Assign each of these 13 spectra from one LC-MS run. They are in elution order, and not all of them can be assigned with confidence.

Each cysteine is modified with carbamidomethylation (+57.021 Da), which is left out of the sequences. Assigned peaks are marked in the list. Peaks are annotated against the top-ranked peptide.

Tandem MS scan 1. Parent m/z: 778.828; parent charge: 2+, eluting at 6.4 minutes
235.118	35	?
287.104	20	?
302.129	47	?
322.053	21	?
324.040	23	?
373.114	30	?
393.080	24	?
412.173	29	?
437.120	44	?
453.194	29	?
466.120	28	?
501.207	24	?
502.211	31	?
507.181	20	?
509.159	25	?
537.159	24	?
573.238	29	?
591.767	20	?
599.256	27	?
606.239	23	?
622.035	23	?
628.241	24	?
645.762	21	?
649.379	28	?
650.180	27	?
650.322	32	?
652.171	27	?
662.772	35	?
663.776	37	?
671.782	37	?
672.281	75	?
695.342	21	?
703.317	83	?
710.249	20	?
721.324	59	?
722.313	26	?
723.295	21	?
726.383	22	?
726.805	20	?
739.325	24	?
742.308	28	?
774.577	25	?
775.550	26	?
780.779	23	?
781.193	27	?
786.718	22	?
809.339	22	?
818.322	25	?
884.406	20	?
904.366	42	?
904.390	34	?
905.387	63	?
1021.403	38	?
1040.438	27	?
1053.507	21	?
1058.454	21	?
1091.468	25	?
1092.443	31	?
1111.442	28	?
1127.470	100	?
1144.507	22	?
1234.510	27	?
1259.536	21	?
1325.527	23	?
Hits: unidentified
Observed mass: 1555.641 Da

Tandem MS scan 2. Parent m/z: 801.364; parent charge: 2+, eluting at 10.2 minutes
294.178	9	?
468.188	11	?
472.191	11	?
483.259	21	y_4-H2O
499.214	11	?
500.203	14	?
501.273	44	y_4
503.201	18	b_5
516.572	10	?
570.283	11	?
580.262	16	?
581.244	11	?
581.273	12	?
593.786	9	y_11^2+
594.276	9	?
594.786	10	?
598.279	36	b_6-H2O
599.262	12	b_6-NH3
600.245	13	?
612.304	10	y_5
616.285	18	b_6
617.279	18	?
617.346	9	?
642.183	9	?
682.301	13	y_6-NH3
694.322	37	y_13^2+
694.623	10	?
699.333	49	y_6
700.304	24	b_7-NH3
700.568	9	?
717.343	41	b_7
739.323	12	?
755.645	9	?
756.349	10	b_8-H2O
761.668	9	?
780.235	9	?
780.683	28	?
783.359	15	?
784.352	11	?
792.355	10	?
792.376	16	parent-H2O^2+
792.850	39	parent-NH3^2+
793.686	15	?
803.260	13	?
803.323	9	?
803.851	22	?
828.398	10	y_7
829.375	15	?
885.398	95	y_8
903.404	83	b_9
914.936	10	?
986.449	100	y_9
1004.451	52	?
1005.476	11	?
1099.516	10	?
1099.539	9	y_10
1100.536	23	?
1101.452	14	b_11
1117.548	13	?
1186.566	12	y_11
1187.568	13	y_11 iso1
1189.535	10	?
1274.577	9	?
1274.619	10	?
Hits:
#1 VDNSSLTGESE(-h2o)PQTR (confidence 30%)
#2 VDNSSLT(-h2o)GESEPQTR (confidence 30%)
#3 VDNSSLTGES(-h2o)EPQTR (confidence 15%)
#4 VDNSS(-h2o)LTGESEPQTR (confidence 5%)
Observed mass: 1600.713 Da

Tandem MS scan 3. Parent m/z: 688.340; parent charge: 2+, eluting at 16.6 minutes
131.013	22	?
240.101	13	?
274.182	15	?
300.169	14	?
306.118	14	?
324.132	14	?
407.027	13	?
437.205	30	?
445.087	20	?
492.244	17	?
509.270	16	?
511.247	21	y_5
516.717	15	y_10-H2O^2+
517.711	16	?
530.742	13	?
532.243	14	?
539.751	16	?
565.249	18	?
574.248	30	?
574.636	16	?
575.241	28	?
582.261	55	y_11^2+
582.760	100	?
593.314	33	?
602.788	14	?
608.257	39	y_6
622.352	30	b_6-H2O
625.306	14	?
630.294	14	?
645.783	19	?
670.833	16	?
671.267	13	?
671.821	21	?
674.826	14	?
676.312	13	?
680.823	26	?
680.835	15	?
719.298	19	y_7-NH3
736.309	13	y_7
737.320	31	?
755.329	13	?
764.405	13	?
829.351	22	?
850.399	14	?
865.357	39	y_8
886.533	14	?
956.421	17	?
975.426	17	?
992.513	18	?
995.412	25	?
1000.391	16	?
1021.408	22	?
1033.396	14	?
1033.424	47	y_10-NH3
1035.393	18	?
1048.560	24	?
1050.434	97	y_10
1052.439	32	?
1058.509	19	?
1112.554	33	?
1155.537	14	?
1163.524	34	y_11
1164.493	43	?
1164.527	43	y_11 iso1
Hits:
#1 IVLGQEQD(-h2o)SYGGK (confidence 35%)
Observed mass: 1374.665 Da

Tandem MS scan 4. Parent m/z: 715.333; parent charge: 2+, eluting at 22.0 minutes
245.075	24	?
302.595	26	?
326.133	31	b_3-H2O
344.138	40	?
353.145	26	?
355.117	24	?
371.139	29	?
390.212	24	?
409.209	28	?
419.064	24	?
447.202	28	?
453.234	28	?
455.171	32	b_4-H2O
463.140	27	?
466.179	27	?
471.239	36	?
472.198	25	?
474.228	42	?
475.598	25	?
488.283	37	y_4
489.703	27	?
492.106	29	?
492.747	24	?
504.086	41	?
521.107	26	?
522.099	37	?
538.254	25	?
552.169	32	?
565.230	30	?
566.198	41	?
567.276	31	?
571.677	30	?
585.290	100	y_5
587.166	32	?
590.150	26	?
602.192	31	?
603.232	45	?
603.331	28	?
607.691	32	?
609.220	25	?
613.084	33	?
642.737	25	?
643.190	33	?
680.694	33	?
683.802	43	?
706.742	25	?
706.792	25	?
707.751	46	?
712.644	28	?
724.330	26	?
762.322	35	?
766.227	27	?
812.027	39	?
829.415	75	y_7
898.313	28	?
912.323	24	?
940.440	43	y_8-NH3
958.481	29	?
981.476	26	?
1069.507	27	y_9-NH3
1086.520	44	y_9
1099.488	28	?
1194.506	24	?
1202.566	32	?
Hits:
#1 EVDEQMLN(-nh3)VQNK (confidence 35%)
Observed mass: 1428.651 Da

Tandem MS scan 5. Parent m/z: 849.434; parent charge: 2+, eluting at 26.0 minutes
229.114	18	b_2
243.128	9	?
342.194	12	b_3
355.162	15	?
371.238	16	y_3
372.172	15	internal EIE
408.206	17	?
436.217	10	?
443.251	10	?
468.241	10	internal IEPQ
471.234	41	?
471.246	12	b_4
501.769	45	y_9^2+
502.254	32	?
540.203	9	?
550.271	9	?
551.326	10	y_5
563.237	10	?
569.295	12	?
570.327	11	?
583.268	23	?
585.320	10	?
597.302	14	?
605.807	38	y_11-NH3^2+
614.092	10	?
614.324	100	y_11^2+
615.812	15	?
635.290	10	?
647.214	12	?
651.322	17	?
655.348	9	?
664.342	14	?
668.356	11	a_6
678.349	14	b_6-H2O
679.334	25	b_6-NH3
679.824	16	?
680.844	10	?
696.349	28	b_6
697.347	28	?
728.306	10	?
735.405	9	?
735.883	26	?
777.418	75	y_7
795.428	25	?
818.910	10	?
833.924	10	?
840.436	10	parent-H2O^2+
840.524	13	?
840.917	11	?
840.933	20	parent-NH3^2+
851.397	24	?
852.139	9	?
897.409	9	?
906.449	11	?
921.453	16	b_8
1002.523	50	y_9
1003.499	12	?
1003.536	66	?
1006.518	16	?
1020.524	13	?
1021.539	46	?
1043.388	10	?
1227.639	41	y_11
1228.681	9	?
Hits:
#1 VEIEPQPQPEPT(-h2o)PVR (confidence 35%)
Observed mass: 1696.853 Da

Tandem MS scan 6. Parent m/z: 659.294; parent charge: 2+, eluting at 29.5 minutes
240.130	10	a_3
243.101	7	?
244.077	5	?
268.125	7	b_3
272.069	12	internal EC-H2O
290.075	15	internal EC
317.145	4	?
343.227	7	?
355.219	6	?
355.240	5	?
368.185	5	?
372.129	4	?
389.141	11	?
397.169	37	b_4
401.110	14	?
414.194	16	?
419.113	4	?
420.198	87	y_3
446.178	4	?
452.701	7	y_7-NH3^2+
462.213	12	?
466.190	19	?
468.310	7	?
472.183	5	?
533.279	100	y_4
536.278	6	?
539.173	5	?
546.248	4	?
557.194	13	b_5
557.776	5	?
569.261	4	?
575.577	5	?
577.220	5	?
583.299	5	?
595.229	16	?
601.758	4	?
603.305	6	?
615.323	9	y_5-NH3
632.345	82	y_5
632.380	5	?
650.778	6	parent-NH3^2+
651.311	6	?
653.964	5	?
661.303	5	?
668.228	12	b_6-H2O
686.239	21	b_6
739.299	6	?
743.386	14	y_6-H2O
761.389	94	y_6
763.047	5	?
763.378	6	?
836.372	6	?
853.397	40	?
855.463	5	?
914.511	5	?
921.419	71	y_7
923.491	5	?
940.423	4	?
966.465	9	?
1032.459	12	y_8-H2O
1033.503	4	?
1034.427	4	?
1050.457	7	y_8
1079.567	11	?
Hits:
#1 E(-h2o)GVECEVINMR (confidence 70%)
#2 EGVE(-h2o)CEVINMR (confidence 20%)
Observed mass: 1316.573 Da

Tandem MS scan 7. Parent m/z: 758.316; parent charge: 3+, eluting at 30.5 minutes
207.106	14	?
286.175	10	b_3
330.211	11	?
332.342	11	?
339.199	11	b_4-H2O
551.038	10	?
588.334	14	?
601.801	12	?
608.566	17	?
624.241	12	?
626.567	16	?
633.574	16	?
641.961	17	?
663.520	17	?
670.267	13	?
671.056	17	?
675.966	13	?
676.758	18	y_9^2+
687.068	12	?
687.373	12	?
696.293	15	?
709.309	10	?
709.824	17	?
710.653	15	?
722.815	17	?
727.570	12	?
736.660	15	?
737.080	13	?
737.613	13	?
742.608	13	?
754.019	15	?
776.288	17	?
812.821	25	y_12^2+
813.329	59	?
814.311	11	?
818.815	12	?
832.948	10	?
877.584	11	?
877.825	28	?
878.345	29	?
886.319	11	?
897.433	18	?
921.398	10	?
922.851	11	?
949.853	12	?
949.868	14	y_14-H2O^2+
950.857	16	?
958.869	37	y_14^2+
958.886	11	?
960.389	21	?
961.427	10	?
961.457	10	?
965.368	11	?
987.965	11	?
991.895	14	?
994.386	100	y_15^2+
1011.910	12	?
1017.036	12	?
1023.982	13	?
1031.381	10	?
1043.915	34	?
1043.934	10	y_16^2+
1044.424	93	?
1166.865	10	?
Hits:
#1 SVVAYEGQSWHDYCFHCK (confidence 80%)
Observed mass: 2271.926 Da

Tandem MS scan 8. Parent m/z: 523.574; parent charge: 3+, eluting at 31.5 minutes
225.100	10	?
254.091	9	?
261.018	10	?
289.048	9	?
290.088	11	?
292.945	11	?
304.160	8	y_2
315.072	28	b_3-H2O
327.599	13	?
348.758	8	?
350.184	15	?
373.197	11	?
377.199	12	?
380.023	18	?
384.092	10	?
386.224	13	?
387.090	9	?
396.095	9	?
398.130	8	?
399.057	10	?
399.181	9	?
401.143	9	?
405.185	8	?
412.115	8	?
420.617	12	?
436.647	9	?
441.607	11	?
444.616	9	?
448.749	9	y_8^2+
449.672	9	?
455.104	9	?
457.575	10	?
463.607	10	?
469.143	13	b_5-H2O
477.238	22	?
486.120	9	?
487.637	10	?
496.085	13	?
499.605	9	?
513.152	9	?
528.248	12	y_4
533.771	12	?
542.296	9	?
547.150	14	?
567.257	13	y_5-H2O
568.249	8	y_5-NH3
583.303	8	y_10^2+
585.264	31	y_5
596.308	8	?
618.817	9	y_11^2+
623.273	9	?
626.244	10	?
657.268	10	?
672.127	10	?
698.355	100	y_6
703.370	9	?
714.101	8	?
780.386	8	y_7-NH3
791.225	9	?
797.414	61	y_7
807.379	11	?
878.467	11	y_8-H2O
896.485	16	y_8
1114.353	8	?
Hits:
#1 DCGAT(-h2o)WVVLGHSER (confidence 85%)
Modifications: dehydration on T5 | Calculated monoisotopic mass: 1567.7202 Da | Bonds covered: 8 of 13 | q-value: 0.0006 | Observed mass: 1567.700 Da

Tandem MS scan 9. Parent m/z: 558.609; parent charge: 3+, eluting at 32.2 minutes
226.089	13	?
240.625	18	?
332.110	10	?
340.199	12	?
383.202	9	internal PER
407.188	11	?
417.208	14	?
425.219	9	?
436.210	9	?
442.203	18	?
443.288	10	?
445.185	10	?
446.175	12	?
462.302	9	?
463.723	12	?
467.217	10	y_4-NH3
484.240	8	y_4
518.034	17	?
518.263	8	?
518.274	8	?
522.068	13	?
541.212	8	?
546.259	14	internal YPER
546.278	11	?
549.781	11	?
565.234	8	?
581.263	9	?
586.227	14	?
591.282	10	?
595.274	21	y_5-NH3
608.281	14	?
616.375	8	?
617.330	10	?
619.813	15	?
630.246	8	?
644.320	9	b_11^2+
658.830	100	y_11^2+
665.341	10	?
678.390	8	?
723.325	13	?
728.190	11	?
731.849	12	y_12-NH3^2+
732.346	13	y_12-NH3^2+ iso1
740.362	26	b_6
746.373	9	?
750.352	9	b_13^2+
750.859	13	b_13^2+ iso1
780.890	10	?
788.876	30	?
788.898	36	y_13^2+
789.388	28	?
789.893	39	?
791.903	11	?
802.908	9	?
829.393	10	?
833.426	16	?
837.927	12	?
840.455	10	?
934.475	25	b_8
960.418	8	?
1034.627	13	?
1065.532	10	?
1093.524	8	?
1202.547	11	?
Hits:
#1 PPYPERPPQQPPDR (confidence 80%)
Observed mass: 1672.805 Da

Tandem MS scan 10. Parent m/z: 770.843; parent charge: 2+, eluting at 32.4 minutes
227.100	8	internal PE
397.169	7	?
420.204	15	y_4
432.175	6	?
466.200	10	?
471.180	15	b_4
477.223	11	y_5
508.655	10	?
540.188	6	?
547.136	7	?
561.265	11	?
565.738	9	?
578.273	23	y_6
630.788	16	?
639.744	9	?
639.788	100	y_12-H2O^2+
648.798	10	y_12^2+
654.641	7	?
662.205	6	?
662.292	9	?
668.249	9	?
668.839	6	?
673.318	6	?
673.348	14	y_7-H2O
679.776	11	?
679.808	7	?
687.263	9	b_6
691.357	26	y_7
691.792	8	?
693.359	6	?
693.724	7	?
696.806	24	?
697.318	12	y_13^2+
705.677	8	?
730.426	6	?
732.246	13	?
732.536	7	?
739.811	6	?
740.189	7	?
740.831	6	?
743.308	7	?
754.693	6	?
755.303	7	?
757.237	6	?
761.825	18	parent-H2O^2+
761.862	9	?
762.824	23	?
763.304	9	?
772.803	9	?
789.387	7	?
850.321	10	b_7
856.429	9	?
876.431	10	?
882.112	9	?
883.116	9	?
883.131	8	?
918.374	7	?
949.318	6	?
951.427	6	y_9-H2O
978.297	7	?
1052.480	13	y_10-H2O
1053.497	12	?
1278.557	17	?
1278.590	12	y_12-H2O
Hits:
#1 FN(-nh3)PETDYLTGTDGK (confidence 40%)
Observed mass: 1539.671 Da

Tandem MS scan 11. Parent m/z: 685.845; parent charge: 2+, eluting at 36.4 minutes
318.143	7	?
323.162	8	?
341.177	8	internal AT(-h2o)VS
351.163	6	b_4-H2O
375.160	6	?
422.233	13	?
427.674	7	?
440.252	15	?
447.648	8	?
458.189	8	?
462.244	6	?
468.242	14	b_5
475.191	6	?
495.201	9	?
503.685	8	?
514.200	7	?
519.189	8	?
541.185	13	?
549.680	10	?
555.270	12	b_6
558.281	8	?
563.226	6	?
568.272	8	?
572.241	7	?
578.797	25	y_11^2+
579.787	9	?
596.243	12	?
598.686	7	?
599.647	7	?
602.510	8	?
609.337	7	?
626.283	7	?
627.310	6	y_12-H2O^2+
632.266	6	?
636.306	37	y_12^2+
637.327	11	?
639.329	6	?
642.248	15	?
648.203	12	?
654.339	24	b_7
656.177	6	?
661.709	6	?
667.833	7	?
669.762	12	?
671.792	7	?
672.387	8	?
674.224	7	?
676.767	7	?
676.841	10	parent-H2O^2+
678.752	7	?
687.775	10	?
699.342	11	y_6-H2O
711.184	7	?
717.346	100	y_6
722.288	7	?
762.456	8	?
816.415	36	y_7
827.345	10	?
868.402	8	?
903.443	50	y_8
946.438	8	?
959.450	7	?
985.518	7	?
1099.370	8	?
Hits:
#1 VDAT(-h2o)VSVPESWAK (confidence 35%)
#2 VD(-h2o)ATVSVPESWAK (confidence 5%)
Observed mass: 1369.675 Da

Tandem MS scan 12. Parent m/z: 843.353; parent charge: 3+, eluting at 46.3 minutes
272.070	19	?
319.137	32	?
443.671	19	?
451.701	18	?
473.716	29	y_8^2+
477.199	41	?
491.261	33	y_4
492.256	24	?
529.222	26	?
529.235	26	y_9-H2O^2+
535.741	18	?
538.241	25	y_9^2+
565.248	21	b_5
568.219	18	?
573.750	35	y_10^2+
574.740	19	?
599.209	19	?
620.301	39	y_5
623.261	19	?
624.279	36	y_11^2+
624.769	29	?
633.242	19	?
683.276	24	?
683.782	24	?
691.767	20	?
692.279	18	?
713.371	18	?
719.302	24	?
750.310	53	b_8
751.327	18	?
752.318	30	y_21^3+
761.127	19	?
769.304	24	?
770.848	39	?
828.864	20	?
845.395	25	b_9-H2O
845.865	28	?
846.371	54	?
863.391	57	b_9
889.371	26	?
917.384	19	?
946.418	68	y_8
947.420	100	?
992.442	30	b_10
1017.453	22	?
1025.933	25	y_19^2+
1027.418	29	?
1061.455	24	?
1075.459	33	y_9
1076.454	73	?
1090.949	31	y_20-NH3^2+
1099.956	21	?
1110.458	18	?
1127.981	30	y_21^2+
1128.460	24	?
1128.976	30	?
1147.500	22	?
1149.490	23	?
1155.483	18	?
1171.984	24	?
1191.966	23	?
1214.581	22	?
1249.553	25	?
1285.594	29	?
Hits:
#1 WSGFSGGAIECETAENT(-h2o)EECIAK (confidence 55%)
#2 WSGFSGGAIECETAENTE(-h2o)ECIAK (confidence 30%)
Observed mass: 2527.037 Da

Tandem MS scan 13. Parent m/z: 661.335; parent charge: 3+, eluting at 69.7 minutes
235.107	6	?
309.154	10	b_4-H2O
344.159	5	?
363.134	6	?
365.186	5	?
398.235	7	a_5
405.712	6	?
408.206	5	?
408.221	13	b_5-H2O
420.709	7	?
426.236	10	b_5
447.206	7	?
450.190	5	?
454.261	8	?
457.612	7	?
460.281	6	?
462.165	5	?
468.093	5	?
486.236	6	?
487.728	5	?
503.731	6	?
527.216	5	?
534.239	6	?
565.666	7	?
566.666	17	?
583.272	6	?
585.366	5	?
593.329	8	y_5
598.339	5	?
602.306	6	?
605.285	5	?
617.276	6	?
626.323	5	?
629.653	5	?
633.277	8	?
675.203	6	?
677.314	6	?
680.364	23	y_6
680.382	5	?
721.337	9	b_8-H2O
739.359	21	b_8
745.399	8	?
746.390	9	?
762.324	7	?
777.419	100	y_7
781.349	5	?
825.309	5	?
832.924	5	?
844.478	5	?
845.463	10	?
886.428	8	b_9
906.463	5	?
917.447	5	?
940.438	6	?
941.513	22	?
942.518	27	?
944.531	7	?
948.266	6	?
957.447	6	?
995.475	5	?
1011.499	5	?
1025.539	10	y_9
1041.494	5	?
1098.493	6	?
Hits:
#1 PGATVPTDFATFPSSAFLR (confidence 90%)
Modifications: none | Calculated monoisotopic mass: 1980.9945 Da | Bonds covered: 7 of 18 | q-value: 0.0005 | Observed mass: 1980.983 Da

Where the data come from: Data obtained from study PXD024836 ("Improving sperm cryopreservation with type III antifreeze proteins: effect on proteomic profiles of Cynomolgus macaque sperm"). Experimental condition: organism: Macaca fascicularis; material: sperm. Proteins were subjected to digestion with trypsin. Instrument of acquisition: timsTOF Pro.